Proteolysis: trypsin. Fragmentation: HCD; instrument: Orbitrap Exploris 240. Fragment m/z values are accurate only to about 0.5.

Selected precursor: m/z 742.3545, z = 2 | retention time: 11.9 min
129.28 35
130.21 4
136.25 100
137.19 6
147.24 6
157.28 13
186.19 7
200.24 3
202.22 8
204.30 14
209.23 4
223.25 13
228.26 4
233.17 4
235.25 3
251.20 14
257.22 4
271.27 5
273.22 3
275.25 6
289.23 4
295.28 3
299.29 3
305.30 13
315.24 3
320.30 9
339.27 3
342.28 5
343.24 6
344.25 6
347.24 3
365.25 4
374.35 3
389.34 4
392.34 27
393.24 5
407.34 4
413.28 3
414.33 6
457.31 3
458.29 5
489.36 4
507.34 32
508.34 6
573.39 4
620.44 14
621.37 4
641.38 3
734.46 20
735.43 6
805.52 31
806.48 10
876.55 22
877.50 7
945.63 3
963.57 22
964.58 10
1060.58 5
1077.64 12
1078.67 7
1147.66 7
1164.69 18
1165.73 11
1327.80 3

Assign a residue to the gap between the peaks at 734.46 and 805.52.
Gap of 71.06 observed, consistent with residue mass 71.04 for alanine (A).

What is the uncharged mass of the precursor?
It is 1482.694 Da, since (m/z − 1.00728) × 2 gives that value.

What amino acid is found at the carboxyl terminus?
K (lysine).

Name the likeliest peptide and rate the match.
GVYSNSAANIDSTGK [confident]

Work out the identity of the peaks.
a2 129.28, imm(Y) 136.25, y1 147.24, b2 157.28, y2-H2O 186.19, y2 204.30, y3 305.30, b3 320.30, y4-H2O 374.35, b4-H2O 389.34, y4 392.34, y4 iso1 393.24, b4 407.34, y5-H2O 489.36, y5 507.34, y5 iso1 508.34, y6 620.44, y6 iso1 621.37, y7 734.46, y7 iso1 735.43, y8 805.52, y8 iso1 806.48, y9 876.55, y9 iso1 877.50, y10-H2O 945.63, y10 963.57, y10 iso1 964.58, y11-NH3 1060.58, y11 1077.64, y11 iso1 1078.67, y12-NH3 1147.66, y12 1164.69, y12 iso1 1165.73, y13 1327.80

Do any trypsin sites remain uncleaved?
No site was missed.

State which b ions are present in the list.
b2, b3 and b4.

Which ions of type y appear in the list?
y1, y2, y3, y4, y5, y6, y7, y8, y9, y10, y11, y12 and y13.

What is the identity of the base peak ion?
Ion: imm(Y). m/z: 136.25. Corresponds to the immonium ion of tyrosine.